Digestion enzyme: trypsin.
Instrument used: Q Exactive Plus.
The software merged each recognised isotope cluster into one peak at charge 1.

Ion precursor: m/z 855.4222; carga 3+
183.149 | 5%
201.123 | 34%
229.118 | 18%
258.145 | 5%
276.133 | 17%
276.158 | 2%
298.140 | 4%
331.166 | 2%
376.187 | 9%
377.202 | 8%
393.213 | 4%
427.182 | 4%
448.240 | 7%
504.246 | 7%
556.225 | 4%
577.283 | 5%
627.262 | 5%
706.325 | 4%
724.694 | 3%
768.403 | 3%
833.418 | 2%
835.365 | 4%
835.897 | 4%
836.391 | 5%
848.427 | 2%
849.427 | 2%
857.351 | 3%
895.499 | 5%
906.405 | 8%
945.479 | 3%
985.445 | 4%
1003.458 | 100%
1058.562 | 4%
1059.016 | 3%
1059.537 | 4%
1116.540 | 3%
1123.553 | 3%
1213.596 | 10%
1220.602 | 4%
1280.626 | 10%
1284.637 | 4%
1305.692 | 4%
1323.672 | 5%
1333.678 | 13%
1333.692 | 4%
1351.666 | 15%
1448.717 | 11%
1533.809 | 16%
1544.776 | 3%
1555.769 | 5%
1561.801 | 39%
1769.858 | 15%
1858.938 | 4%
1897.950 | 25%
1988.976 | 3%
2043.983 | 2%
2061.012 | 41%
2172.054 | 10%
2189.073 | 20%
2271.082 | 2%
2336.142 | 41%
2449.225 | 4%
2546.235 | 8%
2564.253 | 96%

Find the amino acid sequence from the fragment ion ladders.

The precursor, m/z 855.4222 with charge state 3+, has neutral mass 2563.245 Da.

The y series is read from the C-terminus and starts from water plus a proton (19.018):
y2 276.158: +257.140 = possibly E + K, or R + T
y3 377.202: +101.044 = T
y4 448.240: +71.038 = A
y5 577.283: +129.043 = E
y6 706.325: +129.042 = E
y7 835.365: +129.040 = E
y8 906.405: +71.040 = A
y9 1003.458: +97.053 = P
y10 1116.540: +113.082 = L/I
y11 1213.596: +97.056 = P
y12 1284.637: +71.041 = A
y14 1555.769: +271.132 = possibly D + R
y16 1769.858: +214.089 = possibly D + V
y17 1897.950: +128.092 = K
y18 2061.012: +163.062 = Y
y19 2189.073: +128.061 = Q
y20 2336.142: +147.069 = F
y21 2449.225: +113.083 = L/I
MH+ minus the last y ion: 115.03 = D

b ladder (N-terminus first), start = proton (1.007):
b2 229.118: +228.111 = possibly D + L/I, or E + V, or M + P
b3 376.187: +147.069 = F
b4 504.246: +128.059 = Q
b 1280.626: +776.380 = an unresolved gap
b 1351.666: +71.040 = A
b 1448.717: +97.051 = P
b 1561.801: +113.084 = L/I
b 1858.938: +297.137 = an unresolved gap

Combined: DLFQYK[214.089 Da][271.132 Da]APLPAEEEAT[257.140 Da]. These steps give only the mass of each gap. Mass does not tell L from I, so L stands for either.

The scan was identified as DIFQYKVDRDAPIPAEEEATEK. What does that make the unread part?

214.089: VD, 214.095 by calculation
271.132: RD, 271.128 by calculation
257.140: EK, 257.138 by calculation
The whole peptide comes to 2563.244 Da, against 2563.245 measured.

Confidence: 0.99
Fragment annotation:
* 1003.458 = y9
* 2564.253 = precursor
* 2061.012 = y18
* 2336.142 = y20
* 1561.801 = b13
* 201.123 = a2
* 1897.950 = y17
* 2189.073 = y19
* 229.118 = b2
* 276.133 = int FQ
* 1533.809 = a13
* 1351.666 = b11
* 1769.858 = y16
* 1448.717 = b12
* 1280.626 = b10
* 2172.054 = y19-NH3
* 1213.596 = y11
* 376.187 = b3
* 906.405 = y8
* 377.202 = y3
* 448.240 = y4
* 504.246 = b4
* 258.145 = y2-H2O
* 1323.672 = a11
* 627.262 = int PAEEEA
* 1555.769 = y14
* 577.283 = y5
* 706.325 = y6
* 556.225 = int PAEEE
* 835.365 = y7
* 2449.225 = y21
* 1284.637 = y12
* 835.897 = y15++
* 427.182 = int PAEE
* 985.445 = y9-H2O
* 298.140 = int PAE
* 1858.938 = b16
* 1059.016 = b18++
* 1116.540 = y10
* 1544.776 = b13-NH3
* 2043.983 = y18-NH3
* 849.427 = precursor-H2O+++
* 276.158 = y2
* 2271.082 = b20-H2O